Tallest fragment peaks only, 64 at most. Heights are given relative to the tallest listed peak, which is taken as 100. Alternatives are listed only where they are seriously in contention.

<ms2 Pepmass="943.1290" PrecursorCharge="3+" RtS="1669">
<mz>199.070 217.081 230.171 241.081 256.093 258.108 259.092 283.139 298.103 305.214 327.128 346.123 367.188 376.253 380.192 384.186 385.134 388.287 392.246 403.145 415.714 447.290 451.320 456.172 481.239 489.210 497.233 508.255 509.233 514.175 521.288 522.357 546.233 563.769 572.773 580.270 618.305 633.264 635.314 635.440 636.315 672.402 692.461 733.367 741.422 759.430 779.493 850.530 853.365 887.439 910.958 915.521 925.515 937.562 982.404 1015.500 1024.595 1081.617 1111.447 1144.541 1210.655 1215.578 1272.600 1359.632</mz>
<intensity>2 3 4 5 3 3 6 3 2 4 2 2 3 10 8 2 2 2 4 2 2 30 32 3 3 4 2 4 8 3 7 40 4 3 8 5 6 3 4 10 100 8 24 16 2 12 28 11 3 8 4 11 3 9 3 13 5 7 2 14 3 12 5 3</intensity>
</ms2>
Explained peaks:
y1 451.320
y2 522.357
y3 635.440
y4 692.461
y5 779.493
y6 850.530
y7 937.562
y8 1024.595
y9 1081.617
y10 1210.655
b1 392.246
b2 521.288
b3 636.315
b4 733.367
b6 887.439
b7 1015.500
b8 1144.541
b9 1215.578
b10 1272.600
b11 1359.632
b3-H2O 618.305
internal-SE-H2O 199.070
internal-SE 217.081
internal-EE-H2O 241.081
internal-QE 258.108
internal-EE 259.092
internal-PGQ 283.139
internal-SEE 346.123
internal-PPGQ 380.192
internal-GSEE 403.145
internal-PPGQE 509.233
internal-PPGQEA 580.270
whole tag 305.214
Proposed sequence: [TMTpro]-SEDPPGQEAGSEEEGSSASGLAK[TMTpro] - confident, 99%
Mods: a TMTpro tag on the N-terminus and a TMTpro tag on K23
Error: -0.0 ppm
Matched intensity: 73%
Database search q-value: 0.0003
Protein's organism: Homo sapiens
Observed mass: 2826.365 Da

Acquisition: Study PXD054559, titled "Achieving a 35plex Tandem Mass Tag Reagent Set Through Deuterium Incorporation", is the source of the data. The sample was obtained from Homo sapiens. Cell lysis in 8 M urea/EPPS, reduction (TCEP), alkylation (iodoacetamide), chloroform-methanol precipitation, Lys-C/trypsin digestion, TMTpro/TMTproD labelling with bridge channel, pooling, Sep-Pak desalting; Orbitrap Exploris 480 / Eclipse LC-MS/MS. Recorded for this sample: material: cells. Peptides were produced with trypsin as the protease. MS/MS fragmentation: HCD.